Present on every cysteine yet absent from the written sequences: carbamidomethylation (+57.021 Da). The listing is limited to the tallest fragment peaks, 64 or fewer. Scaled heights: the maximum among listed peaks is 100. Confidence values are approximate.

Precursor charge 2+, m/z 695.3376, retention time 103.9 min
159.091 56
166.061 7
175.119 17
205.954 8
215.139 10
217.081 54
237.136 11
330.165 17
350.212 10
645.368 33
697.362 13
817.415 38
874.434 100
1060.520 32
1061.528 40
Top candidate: TDLWGGDSAAIQR [90%]
Modifications: none
Theoretical neutral mass: 1388.6684 Da
Mass error: -5.6 ppm
Intensity explained: 87%
Source protein: Metallo-beta-lactamase domain-containing protein (PA0832, Q9I5A8)
Neutral mass: 1388.661 Da
Order taken from the database: T1-D2, G6-D7, S8-Q12
Marked peaks:
- 159.091: imm(W)
- 175.119: y1+
- 217.081: b2+
- 330.165: b3+
- 645.368: y6+
- 817.415: y8+
- 874.434: y9+
- 1060.520: y10+
- 1061.528: y10+ isotope

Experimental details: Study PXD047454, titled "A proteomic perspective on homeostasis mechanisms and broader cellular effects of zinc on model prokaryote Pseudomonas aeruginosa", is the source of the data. In terms of species, the sample is from Pseudomonas aeruginosa PAO1. Cell pellets lysed in HEPES/SDS, benzonase, DTT/iodoacetamide, magnetic bead (SP3-like) clean-up, trypsin digestion; C18 nanoLC 240-min gradient on Q Exactive, DDA top10 and DIA 24 m/z windows. Digestion protease: trypsin. Mass spectrometer: Q Exactive.